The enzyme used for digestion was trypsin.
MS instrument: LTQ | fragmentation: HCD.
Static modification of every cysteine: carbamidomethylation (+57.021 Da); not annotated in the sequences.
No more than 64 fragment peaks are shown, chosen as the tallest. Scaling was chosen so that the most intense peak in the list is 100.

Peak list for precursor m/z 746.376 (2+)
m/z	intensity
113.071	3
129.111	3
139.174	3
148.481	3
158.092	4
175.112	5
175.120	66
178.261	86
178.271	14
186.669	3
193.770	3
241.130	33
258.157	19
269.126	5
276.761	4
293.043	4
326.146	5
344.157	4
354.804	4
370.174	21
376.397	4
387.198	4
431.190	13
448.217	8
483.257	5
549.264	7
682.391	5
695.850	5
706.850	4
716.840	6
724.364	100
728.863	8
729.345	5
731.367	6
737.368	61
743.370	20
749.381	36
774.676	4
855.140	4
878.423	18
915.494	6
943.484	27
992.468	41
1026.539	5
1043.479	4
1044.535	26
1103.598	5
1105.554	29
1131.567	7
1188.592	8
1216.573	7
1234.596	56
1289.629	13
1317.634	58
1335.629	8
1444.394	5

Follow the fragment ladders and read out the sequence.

The neutral mass calculated from the precursor m/z 746.376 and charge 2+ is 1490.737 Da.

From the C-terminus, the y series, with water plus one proton (19.018) as its origin:
y1 175.120: +156.102 = R
y(n) 448.217: +273.097 = a gap that may be C(+57.02) + L/I, or S + W (this step gives no order)
y(n) 549.264: +101.047 = T
y(n) 749.381: +200.117 = a gap that may be L/I + S, or T + V (this step gives no order)
y(n) 878.423: +129.042 = E
y(n) 992.468: +114.045 = N
y(n) 1105.554: +113.086 = L/I
y(n) 1234.596: +129.042 = E
The last y ion falls 257.15 short of MH+, which corresponds to a gap that may be E + K, or R + T (this step gives no order)

b series from the N-terminal end, starting value H+ (1.007):
b2 258.157: +257.150 = a gap that may be E + K, or R + T (this step gives no order)
b3 387.198: +129.041 = E
b(n) 743.370: +356.172 = a gap, left open
b(n) 943.484: +200.114 = a gap that may be L/I + S, or T + V (this step gives no order)
b(n) 1044.535: +101.051 = T
b(n) 1131.567: +87.032 = S
b(n) 1188.592: +57.025 = G
b(n) 1317.634: +129.042 = E
End of the b ladder to MH+ - H2O: 156.10 = R

Result: <gap 257.150>ELNE<gap 200.114>TSGER, incomplete where a mass is shown. L is written for L/I.

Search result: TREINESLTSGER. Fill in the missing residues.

257.150: TR, 257.149 by calculation
200.114: SL, 200.116 by calculation
Whole peptide: calculated 1490.732 Da, measured 1490.737.

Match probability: 0.99
Ions assigned: 175.120: y1 +R, 448.217: y4 +SGE, 549.264: y5 +T, 749.381: y7 +SL, 878.423: y8 +E, 992.468: y9 +N, 1105.554: y10 +I, 1234.596: y11 +E, 695.850: y12^2 +R, 258.157: b2 +TR, 387.198: b3 +E, 743.370: b6 +INE, 943.484: b8 +SL, 1044.535: b9 +T, 1131.567: b10 +S, 1188.592: b11 +G, 1317.634: b12 +E, 158.092: y1-NH3, 344.157: y3-NH3, 431.190: y4-NH3, 731.367: y7-H2O, 241.130: b2-NH3, 370.174: b3-NH3, 483.257: b4-NH3, 915.494: a8, 1289.629: a12, 737.368: precursor-H2O^2